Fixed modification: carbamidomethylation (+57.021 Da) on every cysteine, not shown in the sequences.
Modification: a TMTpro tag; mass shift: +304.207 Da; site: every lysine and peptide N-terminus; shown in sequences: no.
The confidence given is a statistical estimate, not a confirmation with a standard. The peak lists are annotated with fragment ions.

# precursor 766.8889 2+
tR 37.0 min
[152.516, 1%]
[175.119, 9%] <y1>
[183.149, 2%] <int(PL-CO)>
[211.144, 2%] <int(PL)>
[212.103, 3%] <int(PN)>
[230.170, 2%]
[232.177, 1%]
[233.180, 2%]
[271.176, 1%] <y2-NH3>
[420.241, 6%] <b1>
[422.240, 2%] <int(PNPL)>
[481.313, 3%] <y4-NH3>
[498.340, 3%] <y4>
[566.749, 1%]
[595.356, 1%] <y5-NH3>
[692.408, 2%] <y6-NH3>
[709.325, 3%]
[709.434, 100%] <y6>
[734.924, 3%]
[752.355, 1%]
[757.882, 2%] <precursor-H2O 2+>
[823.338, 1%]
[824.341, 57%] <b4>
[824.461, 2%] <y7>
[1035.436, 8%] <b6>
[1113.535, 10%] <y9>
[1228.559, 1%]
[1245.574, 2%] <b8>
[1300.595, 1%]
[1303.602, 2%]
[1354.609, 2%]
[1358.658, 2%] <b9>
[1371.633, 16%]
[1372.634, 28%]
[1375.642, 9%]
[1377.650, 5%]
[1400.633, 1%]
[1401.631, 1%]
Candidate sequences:
* DCEDPNPLIR	0.99
Modified residues: only the fixed ones; Chemical formula: C58[13C]7H106N16[15N]2O22S; Precursor error: +0.5 ppm; Intensity explained: 73%; Bond coverage: 6 of 9; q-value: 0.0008; Measured neutral mass: 1531.763 Da

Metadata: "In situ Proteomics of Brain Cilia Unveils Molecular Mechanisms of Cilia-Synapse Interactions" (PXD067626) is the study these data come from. In terms of species, the sample is from Mus musculus. Experimental condition: extract: streptavidin-enriched biotinylated proteins; fraction: fraction 3. Digested with trypsin. The experiment used HCD for fragmentation.